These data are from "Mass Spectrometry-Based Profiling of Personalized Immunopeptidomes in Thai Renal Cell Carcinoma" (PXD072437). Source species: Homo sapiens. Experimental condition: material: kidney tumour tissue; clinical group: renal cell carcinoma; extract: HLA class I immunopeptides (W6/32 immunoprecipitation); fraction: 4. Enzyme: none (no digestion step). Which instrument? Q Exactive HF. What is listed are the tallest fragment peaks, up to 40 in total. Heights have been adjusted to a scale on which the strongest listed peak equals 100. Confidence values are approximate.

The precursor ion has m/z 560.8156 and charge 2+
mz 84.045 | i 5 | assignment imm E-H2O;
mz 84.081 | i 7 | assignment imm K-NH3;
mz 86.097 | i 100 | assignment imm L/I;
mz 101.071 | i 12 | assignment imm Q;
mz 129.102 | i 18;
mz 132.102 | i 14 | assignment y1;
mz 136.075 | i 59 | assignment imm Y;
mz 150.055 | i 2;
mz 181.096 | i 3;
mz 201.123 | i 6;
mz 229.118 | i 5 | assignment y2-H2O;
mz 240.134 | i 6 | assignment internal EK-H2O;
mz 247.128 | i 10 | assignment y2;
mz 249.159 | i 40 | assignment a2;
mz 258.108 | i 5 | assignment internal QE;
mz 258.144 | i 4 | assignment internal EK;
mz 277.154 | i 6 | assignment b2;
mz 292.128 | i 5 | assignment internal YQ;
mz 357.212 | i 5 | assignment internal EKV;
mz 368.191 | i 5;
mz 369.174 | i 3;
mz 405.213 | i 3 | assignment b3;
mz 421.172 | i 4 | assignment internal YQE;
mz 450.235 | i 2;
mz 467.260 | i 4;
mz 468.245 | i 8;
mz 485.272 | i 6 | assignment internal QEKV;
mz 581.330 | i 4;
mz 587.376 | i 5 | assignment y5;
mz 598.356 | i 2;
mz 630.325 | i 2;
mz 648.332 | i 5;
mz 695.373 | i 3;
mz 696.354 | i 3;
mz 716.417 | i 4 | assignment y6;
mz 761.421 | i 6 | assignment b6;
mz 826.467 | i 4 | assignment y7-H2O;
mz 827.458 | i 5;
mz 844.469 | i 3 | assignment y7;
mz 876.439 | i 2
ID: IYQEKVLDL
Certainty: almost certain
Formula: C52H85N11O16 | Mass error: -0.8 ppm | Backbone bonds with an ion: 6 of 8 | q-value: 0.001 | Neutral mass: 1119.617 Da